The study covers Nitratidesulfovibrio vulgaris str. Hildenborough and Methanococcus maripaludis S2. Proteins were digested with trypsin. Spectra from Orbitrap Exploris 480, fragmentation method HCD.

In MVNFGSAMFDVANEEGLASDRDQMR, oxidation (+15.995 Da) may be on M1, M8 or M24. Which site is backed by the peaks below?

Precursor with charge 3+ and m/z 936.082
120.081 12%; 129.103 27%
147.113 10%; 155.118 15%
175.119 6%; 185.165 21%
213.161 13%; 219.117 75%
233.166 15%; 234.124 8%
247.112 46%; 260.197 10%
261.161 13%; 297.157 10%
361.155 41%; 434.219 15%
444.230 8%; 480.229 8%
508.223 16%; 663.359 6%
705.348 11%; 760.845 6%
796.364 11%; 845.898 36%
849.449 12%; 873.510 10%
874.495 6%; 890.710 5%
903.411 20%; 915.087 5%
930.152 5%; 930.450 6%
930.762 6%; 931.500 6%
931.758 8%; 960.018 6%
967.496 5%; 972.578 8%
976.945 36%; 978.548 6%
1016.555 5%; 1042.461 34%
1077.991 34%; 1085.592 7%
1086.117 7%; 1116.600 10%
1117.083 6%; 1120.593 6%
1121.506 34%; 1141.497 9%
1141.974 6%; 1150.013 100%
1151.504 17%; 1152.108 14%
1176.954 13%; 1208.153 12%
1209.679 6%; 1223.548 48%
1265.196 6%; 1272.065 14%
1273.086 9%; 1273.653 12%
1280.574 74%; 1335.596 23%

Supporting ion data: y21(2+) at 1150.013, y22(2+) at 1223.548 and y23(2+) at 1280.574. Fit: M1, not M8. M1, not M24, is consistent with y21(2+) at 1150.013, y22(2+) at 1223.548 and y23(2+) at 1280.574. Result: site M1, M(ox)VNFGSAMFDVANEEGLASDRDQMR.

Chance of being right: 99%
Explained peaks:
120.08	imm. F
175.12	y1
219.12	a2
247.11	b2
297.16	b3-64
361.16	b3
434.22	y3
480.23	a4
508.22	b4
705.35	y5
760.85	y13(2+)
796.36	y14(2+)
845.90	y15(2+)
903.41	y16(2+)
976.95	y17(2+)
1042.46	y18(2+)
1077.99	y19(2+)
1121.51	y20(2+)
1141.50	y21-17(2+)
1150.01	y21(2+)
1223.55	y22(2+)
1272.07	y23-17(2+)
1280.57	y23(2+)